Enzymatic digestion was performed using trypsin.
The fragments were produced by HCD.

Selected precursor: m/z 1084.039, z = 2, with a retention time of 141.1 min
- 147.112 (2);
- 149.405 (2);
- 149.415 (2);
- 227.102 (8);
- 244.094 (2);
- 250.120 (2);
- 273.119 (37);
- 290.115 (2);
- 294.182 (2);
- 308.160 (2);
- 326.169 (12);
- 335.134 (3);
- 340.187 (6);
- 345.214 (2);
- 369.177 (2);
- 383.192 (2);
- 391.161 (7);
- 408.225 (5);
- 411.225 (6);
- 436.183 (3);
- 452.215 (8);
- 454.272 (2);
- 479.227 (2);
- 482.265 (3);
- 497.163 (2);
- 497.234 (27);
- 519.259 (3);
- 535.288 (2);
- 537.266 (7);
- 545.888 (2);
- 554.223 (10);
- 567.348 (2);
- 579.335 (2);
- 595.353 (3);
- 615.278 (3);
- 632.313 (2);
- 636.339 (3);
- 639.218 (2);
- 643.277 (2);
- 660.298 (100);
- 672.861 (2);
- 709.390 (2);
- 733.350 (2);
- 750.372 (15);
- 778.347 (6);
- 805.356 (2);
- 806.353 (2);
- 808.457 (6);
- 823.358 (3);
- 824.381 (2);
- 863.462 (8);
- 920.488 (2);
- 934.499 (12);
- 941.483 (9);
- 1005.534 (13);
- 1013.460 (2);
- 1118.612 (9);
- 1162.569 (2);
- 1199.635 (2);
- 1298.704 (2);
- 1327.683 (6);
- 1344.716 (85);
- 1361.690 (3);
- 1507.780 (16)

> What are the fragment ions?
147.112 y(1), 294.182 y(2), 408.225 y(3), 537.266 y(4), 636.339 y(5), 750.372 y(6), 863.462 y(7), 934.499 y(8), 1005.534 y(9), 1118.612 y(10), 1344.716 y(12), 672.861 y(12)²⁺, 1507.780 y(13), 326.169 b(3), 383.192 b(4), 497.234 b(5), 660.298 b(6), 823.358 b(7), 519.259 y(4)-H2O, 733.350 y(6)-NH3, 1327.683 y(12)-NH3, 308.160 b(3)-H2O, 479.227 b(5)-H2O, 643.277 b(6)-NH3, 805.356 b(7)-H2O, 227.102 internal-PE, 244.094 internal-EN, 273.119 internal-TGN, 335.134 internal-GNY, 340.187 internal-PEL, 391.161 internal-ENF, 411.225 internal-PELA, 436.183 internal-TGNY

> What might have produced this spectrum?
(-17.03)-QITGNYYPELAALNVENFK, 0.99

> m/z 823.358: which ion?
m/z 823.358 is due to b(7), that is, the first 7 residues (QITGNYY), charge 1+.